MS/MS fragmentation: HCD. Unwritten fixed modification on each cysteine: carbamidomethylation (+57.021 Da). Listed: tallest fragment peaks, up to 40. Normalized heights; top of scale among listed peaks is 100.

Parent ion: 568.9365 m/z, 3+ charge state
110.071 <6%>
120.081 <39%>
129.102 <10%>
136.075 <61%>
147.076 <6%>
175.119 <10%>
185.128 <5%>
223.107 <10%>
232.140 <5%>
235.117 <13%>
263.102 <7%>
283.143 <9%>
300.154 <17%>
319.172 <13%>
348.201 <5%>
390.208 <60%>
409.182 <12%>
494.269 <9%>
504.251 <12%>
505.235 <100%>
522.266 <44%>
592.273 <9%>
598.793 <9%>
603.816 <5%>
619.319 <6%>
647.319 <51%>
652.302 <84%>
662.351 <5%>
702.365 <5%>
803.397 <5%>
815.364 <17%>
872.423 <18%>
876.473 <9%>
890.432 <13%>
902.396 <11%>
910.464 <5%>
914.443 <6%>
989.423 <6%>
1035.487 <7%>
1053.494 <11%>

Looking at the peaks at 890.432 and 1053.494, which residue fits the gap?
For a gap of 163.062, the match is tyrosine (Y), with residue mass 163.063.

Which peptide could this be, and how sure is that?
SSPHLPPSSYFN[Deamidated]ASGR 99%

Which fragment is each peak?
| m/z | ion |
|---|---|
| 505.24 | y5 |
| 652.30 | y6 |
| 136.08 | immonium Y |
| 390.21 | y4 |
| 522.27 | b5 |
| 120.08 | immonium F |
| 872.42 | b9-H2O |
| 815.36 | y7 |
| 235.12 | internal PH |
| 890.43 | b9 |
| 319.17 | y3 |
| 409.18 | b4 |
| 504.25 | b5-H2O |
| 1053.49 | b10 |
| 902.40 | y8 |
| 175.12 | y1 |
| 592.27 | y11++ |
| 494.27 | a5 |
| 263.10 | internal FN[Deamidated] |
| 1035.49 | b10-H2O |
| 619.32 | b6 |
| 989.42 | y9 |
| 110.07 | immonium H |
| 147.08 | a2 |
| 348.20 | internal PHL |
| 232.14 | y2 |
| 803.40 | b8 |

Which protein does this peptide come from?
Tripeptidyl-peptidase 1 (TPP1, O14773), residues 432 to 447.

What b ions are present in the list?
b4, b5, b6, b8, b9 and b10.

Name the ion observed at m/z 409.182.
m/z 409.182 is labelled b4, which refers to the first 4 residues (SSPH), charge 1+.